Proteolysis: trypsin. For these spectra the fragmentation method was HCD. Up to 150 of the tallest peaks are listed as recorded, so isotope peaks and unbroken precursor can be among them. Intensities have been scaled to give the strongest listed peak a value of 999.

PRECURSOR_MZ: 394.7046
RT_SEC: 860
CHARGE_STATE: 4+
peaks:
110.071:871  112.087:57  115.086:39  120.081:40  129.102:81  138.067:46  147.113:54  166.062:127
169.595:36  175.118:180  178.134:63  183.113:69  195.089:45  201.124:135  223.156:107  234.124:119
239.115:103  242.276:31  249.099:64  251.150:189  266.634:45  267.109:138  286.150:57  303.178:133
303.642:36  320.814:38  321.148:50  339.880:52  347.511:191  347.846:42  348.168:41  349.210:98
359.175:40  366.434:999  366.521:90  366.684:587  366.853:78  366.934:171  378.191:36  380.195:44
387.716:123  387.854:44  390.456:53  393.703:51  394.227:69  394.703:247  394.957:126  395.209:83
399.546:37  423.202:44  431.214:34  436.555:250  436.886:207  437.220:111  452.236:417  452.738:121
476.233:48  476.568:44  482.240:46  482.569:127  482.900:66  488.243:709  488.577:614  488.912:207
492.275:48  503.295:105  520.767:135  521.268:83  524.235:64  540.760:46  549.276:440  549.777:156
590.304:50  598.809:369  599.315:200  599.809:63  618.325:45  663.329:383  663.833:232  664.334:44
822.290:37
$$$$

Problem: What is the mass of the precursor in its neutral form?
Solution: Take the m/z, subtract 1.00728, multiply what remains by 4, and you get 1574.789 Da.

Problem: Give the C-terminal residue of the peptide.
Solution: Arginine (R).

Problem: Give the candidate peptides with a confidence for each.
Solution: LHEVGHERDSLQR [almost certain]

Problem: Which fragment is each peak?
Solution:
| m/z | ion |
|---|---|
| 110.071 | immonium H |
| 112.087 | immonium R-NH3 |
| 175.118 | y1 |
| 183.113 | internal SL-H2O |
| 195.089 | internal GH |
| 201.124 | internal SL |
| 223.156 | a2 |
| 239.115 | internal HE-CO |
| 249.099 | internal HE-H2O |
| 251.150 | b2 |
| 267.109 | internal HE |
| 286.150 | y2-NH3 |
| 303.178 | y2 |
| 347.511 | y8+++ |
| 347.846 | y8+++ 13C |
| 366.434 | y12++++ |
| 366.521 | y9+++ |
| 366.684 | y12++++ 13C |
| 366.853 | y9+++ 13C |
| 366.934 | y12++++ 13C2 |
| 380.195 | b3 |
| 387.716 | y6++ |
| 390.456 | parent-NH3++++ |
| 394.703 | parent++++ |
| 394.957 | parent++++ 13C |
| 395.209 | parent++++ 13C2 |
| 399.546 | y10+++ |
| 423.202 | internal HEVG |
| 452.236 | y7++ |
| 452.738 | y7++ 13C |
| 488.243 | y12+++ |
| 488.577 | y12+++ 13C |
| 488.912 | y12+++ 13C2 |
| 503.295 | y4 |
| 520.767 | y8++ |
| 521.268 | y8++ 13C |
| 540.760 | y9-NH3++ |
| 549.276 | y9++ |
| 549.777 | y9++ 13C |
| 590.304 | y10-NH3++ |
| 598.809 | y10++ |
| 599.315 | y10++ 13C |
| 618.325 | y5 |
| 663.329 | y11++ |
| 663.833 | y11++ 13C |
| 664.334 | y11++ 13C2 |